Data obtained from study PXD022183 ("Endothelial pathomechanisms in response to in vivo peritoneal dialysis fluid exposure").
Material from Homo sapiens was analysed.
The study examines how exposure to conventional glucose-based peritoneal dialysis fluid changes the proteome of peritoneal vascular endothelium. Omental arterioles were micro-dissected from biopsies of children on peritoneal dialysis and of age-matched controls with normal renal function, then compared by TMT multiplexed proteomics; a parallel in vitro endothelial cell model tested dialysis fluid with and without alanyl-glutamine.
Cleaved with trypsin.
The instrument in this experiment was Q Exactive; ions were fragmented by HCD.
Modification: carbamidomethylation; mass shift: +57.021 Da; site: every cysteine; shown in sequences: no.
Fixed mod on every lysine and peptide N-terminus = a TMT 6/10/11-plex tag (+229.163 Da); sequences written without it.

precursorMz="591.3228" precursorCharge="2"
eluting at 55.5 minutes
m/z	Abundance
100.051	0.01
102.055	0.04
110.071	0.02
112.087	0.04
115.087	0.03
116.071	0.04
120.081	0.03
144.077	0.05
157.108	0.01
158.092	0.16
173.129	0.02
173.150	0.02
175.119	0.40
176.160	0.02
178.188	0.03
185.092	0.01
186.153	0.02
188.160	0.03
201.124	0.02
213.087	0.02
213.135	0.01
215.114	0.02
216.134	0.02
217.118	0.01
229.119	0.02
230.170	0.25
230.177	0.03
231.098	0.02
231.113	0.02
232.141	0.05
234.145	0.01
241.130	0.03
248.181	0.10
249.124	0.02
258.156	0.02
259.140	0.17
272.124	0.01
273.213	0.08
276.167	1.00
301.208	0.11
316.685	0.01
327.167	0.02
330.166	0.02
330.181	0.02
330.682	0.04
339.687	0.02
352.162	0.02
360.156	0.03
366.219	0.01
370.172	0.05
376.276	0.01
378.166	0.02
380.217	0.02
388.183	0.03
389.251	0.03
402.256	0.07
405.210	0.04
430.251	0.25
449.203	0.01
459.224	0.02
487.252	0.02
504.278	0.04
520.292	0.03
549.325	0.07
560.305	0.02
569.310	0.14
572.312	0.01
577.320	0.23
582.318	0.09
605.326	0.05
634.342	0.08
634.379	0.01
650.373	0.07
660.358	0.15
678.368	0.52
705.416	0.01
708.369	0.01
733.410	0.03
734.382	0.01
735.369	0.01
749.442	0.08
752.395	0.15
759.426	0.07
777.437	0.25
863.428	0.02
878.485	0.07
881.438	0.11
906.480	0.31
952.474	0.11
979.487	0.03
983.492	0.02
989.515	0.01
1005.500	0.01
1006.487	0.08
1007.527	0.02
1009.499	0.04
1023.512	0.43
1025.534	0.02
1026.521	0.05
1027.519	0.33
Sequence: AEFTVETR [0.99]
Calculated mass: 1180.6291 Da; Intensity explained: 69%; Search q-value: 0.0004; Protein's organism: Homo sapiens; Observed mass: 1180.631 Da
Peak identities: 175.119 is y1; 276.167 is y2; 405.210 is y3; 504.278 is y4; 605.326 is y5; 752.395 is y6; 881.438 is y7; 301.208 is b1; 430.251 is b2; 577.320 is b3; 678.368 is b4; 777.437 is b5; 906.480 is b6; 1007.527 is b7; 157.108 is y1-H2O; 158.092 is y1-NH3; 258.156 is y2-H2O; 259.140 is y2-NH3; 388.183 is y3-NH3; 487.252 is y4-NH3; 734.382 is y6-H2O; 735.369 is y6-NH3; 863.428 is y7-H2O; 660.358 is b4-H2O; 759.426 is b5-H2O; 989.515 is b7-H2O; 273.213 is a1; 402.256 is a2; 549.325 is a3; 650.373 is a4; 749.442 is a5; 878.485 is a6; 582.318 is p-H2O²⁺; 173.129 is internal TV-CO; 201.124 is internal TV; 213.087 is internal ET-H2O; 229.119 is internal VE; 231.098 is internal ET; 231.113 is internal FT-H2O; 249.124 is internal FT; 330.166 is internal TVE; 360.156 is internal EFT-H2O; 378.166 is internal EFT; 102.055 is imm(E); 112.087 is imm(R-NH3); 120.081 is imm(F); 230.170 is tag ion